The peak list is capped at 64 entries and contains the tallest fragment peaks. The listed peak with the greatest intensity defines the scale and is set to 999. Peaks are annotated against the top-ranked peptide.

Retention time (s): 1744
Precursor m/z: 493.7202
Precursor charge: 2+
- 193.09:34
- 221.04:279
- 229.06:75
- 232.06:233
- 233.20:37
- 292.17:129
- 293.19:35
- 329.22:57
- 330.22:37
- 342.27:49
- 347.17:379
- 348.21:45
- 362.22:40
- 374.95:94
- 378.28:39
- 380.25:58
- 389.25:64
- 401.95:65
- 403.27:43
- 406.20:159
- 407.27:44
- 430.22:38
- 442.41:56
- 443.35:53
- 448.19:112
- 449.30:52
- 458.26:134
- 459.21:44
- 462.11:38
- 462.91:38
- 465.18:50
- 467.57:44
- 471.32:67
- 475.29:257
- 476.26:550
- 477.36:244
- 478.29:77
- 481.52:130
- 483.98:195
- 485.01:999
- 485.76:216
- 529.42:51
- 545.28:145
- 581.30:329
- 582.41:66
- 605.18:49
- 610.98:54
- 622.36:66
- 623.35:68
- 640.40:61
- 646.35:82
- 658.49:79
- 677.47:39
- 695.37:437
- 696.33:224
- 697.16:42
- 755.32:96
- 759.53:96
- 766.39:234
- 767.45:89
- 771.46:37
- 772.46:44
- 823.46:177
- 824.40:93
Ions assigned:
y2 +GR 232.06
y3 +N[+0.9840] 347.17
y5 +SF 581.30
y6 +N 695.37
y7 +A 766.39
y8 +G 823.46
b2 +YG 221.04
b3 +A 292.17
b4 +N 406.20
b6 +SF 640.40
b7 +N[+0.9840] 755.32
y3-H2O 329.22
b4-NH3 389.25
b5-H2O 475.29
b5-NH3 476.26
b6-H2O 622.36
b6-NH3 623.35
a2 193.09
p-H2O^2 485.01
b4 M+1 407.27
y5 M+1 582.41
y6 M+1 696.33
y7 M+1 767.45
y8 M+1 824.40
Match: YGANSFN[+0.9840]GR, confident, 99%
Calculated monoisotopic mass: 985.4254 Da
Explained intensity: 64%
Bond coverage: 6 of 8
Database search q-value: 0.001
Precursor neutral mass: 985.426 Da

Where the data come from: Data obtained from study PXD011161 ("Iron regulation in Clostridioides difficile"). Source species: Clostridioides difficile 050-P50-2011. Sample details: material: cells (cytoplasmic proteome); genotype: wild type; treatment: high iron; dose: 15 µM iron; time: exponential growth phase; medium: Clostridium difficile minimal medium (CDMM). For digestion, trypsin was used. Tandem mass spectra were obtained on LTQ Orbitrap Elite by means of CID fragmentation. The fragment scans are low resolution (about ±0.5 m/z).